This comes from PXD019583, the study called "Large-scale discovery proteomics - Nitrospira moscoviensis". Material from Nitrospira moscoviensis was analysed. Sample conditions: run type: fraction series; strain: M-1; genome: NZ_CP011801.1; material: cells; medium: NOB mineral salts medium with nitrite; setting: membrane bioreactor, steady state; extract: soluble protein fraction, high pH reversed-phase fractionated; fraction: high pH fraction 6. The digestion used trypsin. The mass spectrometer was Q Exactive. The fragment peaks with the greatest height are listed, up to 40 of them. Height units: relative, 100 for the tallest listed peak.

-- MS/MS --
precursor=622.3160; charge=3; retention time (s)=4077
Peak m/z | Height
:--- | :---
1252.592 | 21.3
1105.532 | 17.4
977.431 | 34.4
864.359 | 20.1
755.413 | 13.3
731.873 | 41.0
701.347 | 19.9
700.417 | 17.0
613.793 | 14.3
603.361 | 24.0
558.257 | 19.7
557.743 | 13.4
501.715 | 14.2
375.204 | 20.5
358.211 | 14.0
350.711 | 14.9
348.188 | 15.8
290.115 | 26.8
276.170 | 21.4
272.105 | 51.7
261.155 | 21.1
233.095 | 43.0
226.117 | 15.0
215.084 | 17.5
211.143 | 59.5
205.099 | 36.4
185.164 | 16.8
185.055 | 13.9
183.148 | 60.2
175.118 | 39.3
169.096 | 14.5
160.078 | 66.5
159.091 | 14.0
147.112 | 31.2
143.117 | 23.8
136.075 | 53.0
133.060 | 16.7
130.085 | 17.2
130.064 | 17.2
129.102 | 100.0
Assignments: y1 at 147.112; y2 at 261.155; y3 at 348.188; y7 at 864.359; y8 at 977.431; y9 at 1105.532; y10 at 1252.592; y12++ at 731.873; b2 at 233.095; b3 at 290.115; y1-H2O at 129.102; y1-NH3 at 130.085; b2-H2O at 215.084; b3-H2O at 272.105; a2 at 205.099; PLF internal at 358.211
Peptide call: MTGIPLFKLEEEESNK - almost certain, 99%
Monoisotopic mass: 1863.9288 Da
Precursor error: -1.4 ppm
Share of listed intensity explained: 46%
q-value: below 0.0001
Protein match: Negative regulator of genetic competence ClpC/MecB (clpC, A0A0K2GD33)
Taxon: Nitrospira moscoviensis
Neutral mass: 1863.926 Da